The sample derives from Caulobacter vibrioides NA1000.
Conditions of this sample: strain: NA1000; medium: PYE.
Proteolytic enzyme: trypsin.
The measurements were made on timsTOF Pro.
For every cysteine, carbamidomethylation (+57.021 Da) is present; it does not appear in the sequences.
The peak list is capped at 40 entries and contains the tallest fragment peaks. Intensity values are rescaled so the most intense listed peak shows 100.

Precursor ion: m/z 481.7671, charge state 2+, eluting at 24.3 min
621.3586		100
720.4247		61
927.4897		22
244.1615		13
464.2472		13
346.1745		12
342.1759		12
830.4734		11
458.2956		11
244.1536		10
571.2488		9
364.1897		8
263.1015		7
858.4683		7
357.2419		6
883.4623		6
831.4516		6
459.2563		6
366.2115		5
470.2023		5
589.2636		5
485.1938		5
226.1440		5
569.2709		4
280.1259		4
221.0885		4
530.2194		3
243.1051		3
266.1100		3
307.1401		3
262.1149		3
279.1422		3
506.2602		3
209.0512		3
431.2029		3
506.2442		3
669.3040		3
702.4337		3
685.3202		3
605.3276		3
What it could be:
- NQVYTLPK | 95%
Formula: C44H71N11O13
Calculated mass: 961.5233 Da
Bond coverage: 4 of 7
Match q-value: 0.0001
Protein match: Adenosylhomocysteinase (ahcY, Q9ABH0)
Position in protein: 412-419
Organism: Caulobacter vibrioides
Precursor neutral mass: 961.520 Da
Cleavage: one end was not made by the enzyme
Order not fixed by the main ion series: N1-Q2, T5-L6, P7-K8
Peak annotations: 243.1051 (b2), 244.1615 (y2), 342.1759 (b3), 458.2956 (y4), 589.2636 (b5-17), 621.3586 (y5), 720.4247 (y6), 830.4734 (y7-18), 831.4516 (y7-17)